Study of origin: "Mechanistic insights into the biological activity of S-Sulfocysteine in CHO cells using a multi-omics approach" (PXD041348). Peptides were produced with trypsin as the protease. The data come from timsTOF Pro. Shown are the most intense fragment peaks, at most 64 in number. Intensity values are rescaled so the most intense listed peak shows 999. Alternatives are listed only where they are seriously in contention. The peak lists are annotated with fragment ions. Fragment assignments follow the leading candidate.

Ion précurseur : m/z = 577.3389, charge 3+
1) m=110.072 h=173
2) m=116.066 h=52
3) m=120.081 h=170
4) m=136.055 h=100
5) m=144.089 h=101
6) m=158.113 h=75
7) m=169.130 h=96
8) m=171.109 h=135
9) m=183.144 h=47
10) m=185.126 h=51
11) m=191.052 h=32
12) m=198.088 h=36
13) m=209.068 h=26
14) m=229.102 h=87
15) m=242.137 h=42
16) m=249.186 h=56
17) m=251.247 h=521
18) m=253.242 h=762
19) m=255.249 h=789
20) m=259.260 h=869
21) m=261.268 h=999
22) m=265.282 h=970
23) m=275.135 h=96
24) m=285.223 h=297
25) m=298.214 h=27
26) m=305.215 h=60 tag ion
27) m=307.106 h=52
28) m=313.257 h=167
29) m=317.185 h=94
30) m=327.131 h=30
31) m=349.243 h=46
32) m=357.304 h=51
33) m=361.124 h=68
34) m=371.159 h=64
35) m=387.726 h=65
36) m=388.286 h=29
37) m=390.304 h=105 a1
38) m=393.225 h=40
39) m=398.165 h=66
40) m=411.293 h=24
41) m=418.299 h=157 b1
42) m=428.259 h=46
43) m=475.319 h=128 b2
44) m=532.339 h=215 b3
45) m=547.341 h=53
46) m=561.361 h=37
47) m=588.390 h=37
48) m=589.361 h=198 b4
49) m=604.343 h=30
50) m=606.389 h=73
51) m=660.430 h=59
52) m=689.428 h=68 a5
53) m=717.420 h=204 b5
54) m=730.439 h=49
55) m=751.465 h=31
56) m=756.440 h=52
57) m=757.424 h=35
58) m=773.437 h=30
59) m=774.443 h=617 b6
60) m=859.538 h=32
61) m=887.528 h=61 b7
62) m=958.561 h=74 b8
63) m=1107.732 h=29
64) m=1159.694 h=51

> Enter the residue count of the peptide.
Residue count: 15.

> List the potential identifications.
{"[TMTpro]-IGGGQGIALIIQNTA": "99%"}

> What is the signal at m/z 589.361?
The signal at m/z 589.361 corresponds to b4, namely the first 4 residues (IGGG), charge 1+.

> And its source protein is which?
3-ketoacyl-CoA thiolase, mitochondrial isoform X2 (Acaa2, A0A8C2LGY3), residues 383 to 397.